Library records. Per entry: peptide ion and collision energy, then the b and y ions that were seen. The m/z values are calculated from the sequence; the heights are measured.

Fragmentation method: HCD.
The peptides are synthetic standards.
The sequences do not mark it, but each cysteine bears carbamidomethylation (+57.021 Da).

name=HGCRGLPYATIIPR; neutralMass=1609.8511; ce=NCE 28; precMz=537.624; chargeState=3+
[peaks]
175.1190: 19 (y1)
195.0876: 5 (b2)
272.1717: 13 (y2)
284.6241: 4 (b5^2)
341.1661: 48 (b6^2)
385.2558: 23 (y3)
389.6925: 43 (b7^2)
465.7740: 24 (y8^2)
471.2242: 50 (b8^2)
498.3398: 33 (y4)
506.7427: 62 (b9^2)
557.2665: 33 (b10^2)
599.3875: 62 (y5)
613.8086: 12 (b11^2)
670.4246: 58 (y6)
681.3250: 43 (b6)
708.8926: 17 (y12^2)
737.4034: 100 (y13^2)
833.4880: 26 (y7)
930.5407: 25 (y8)
941.4410: 4 (b8)
1012.4781: 10 (b9)

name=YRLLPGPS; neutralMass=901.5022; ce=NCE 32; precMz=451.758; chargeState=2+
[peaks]
203.1026: 70 (y2)
260.1241: 13 (y3)
320.1717: 10 (b2)
322.2000: 2 (b5^2)
357.1768: 26 (y4)
433.2558: 13 (b3)
546.3398: 56 (b4)
643.3926: 2 (b5)
700.4141: 100 (b6)

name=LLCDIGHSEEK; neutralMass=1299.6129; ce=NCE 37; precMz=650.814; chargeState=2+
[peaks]
147.1128: 56 (y1)
227.1754: 43 (b2)
276.1554: 32 (y2)
343.6588: 2 (y6^2)
400.2009: 5 (y7^2)
405.1980: 10 (y3)
457.7143: 4 (y8^2)
492.2300: 71 (y4)
502.2330: 20 (b4)
537.7297: 34 (y9^2)
594.2717: 13 (y10^2)
629.2889: 43 (y5)
686.3104: 100 (y6)
809.3975: 7 (b7)
896.4294: 13 (b8)
914.4214: 61 (y8)
1025.4720: 2 (b9)
1074.4520: 79 (y9)
1187.5361: 13 (y10)

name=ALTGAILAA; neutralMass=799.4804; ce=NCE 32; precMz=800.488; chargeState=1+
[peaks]
161.0921: 2 (y2)
185.1284: 12 (b2)
274.1761: 2 (y3)
286.1761: 6 (b3)
343.1976: 30 (b4)
387.2602: 2 (y4)
414.2347: 100 (b5)
527.3188: 50 (b6)
640.4028: 9 (b7)
711.4399: 3 (b8)